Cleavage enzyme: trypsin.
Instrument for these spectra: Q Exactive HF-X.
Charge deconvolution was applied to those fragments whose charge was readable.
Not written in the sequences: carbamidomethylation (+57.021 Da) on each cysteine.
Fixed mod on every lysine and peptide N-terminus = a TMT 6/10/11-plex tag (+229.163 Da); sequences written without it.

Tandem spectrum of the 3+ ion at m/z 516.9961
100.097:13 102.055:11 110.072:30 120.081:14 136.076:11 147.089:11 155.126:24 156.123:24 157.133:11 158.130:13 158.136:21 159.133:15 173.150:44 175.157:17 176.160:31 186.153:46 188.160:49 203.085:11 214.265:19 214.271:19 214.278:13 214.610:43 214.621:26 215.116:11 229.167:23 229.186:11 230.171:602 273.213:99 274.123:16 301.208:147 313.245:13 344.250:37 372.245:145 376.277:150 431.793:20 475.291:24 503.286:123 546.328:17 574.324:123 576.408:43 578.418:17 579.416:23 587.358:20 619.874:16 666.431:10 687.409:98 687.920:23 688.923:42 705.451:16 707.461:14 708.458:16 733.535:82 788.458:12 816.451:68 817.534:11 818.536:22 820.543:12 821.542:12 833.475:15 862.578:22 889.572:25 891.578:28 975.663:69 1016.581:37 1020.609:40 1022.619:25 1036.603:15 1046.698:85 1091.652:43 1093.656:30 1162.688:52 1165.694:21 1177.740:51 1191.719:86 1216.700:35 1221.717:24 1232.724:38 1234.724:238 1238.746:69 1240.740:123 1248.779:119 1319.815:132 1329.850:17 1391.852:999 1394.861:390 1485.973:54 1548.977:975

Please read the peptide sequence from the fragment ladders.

The precursor at m/z 516.9961 with charge 3+ has a neutral mass of 1547.966 Da.

y ions: C-terminus first, starting mass water plus a proton (19.018):
y1 376.277: +357.259 = K(+229.16)
y2 733.535: +357.258 = K(+229.16)
y3 862.578: +129.043 = E
y4 975.663: +113.085 = L/I
y5 1046.698: +71.035 = A
y6 1177.740: +131.042 = M
y7 1248.779: +71.039 = A
How far from the last y ion to MH+? 300.19 = A with the terminal +229.16

Stepping through the b ions from the N-terminus, beginning from a proton (1.007):
b1 301.208: +300.201 = A with the terminal +229.16
b2 372.245: +71.037 = A
b3 503.286: +131.041 = M
b4 574.324: +71.038 = A
b5 687.409: +113.085 = L/I
b6 816.451: +129.042 = E
Final b -> MH+ less water: 714.51 = a mass that would fit K(+229.16) + K(+229.16)

Peptide matched to the spectrum: AAMALEKK, computed mass 1547.968 Da. The masses do not tell L from I, so that choice is not read from the ladders.

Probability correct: 0.99
Peak annotations: 102.055: E immonium, 230.171: cleaved tag, 273.213: a1, 274.123: internal AMA, 301.208: b1, 344.250: a2, 372.245: b2, 376.277: y1, 431.793: y3++, 475.291: a3, 503.286: b3, 546.328: a4, 574.324: b4, 587.358: b7++, 687.409: b5, 733.535: y2, 788.458: a6, 816.451: b6, 862.578: y3, 975.663: y4, 1046.698: y5, 1177.740: y6, 1248.779: y7, 1548.977: prec